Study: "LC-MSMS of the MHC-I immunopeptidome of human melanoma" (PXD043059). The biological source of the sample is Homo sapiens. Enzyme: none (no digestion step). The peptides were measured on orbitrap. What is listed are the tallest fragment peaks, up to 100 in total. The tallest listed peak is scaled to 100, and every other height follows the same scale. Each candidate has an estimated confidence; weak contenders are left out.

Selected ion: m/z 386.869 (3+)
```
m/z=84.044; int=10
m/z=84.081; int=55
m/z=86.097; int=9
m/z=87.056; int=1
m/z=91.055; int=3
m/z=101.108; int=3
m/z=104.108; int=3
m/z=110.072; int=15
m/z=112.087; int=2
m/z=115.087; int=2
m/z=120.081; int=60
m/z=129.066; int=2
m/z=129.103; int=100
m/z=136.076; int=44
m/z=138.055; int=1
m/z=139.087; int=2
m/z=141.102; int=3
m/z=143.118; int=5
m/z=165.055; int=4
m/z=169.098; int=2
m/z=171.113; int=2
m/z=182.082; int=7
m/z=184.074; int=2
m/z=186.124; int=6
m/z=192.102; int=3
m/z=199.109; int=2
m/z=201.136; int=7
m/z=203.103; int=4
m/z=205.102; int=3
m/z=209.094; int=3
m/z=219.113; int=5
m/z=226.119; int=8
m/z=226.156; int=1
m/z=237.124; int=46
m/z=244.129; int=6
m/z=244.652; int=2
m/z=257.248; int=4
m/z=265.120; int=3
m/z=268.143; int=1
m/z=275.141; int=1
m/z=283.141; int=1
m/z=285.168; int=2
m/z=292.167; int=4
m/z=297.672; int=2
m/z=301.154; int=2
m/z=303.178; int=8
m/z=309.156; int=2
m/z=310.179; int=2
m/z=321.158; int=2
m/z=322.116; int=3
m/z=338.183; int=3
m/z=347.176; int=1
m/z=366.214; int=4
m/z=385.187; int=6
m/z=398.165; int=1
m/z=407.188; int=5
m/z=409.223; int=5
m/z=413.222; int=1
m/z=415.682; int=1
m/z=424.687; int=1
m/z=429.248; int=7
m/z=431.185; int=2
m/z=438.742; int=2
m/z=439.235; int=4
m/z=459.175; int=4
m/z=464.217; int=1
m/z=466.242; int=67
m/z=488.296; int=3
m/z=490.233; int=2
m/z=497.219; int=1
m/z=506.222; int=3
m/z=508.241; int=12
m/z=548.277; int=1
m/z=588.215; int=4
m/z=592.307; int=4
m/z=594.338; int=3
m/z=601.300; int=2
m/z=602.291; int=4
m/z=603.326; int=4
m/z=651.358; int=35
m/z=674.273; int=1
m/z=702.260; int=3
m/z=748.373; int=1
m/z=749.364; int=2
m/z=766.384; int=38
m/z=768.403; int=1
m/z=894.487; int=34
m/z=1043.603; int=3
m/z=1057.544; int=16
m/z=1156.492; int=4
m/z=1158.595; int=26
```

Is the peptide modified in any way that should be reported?
No, nothing to report.

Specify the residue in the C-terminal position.
Y (tyrosine).

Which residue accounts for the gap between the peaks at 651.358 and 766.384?
Between the peaks lies a gap of 115.026, matching aspartate (D), for which the residue mass is 115.027.

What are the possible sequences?
1. TYKDGKGARY [high, 99%]

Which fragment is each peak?
84.081 = imm. K-NH3; 101.108 = imm. K; 112.087 = imm. R-NH3; 129.066 = int GA; 136.076 = imm. Y; 182.082 = y1; 186.124 = int GK; 237.124 = a2; 244.129 = int KD; 265.120 = b2; 285.168 = int GAR; 292.167 = int YK; 297.672 = y5++; 301.154 = int KDG; 321.158 = y2-NH3; 338.183 = y2; 409.223 = y3; 429.248 = int KDGK; 438.742 = y8-H2O++; 439.235 = y8-NH3++; 464.217 = int YKDG; 466.242 = y4; 490.233 = b4-H2O; 508.241 = b4; 594.338 = y5; 651.358 = y6; 748.373 = y7-H2O; 749.364 = y7-NH3; 766.384 = y7; 894.487 = y8; 1057.544 = y9; 1158.595 = precursor

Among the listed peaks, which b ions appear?
b2 and b4.

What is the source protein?
Cathepsin Z (CTSZ, Q9UBR2), residues 279 to 288.

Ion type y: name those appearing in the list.
y1, y2, y3, y4, y5, y6, y7, y8 and y9.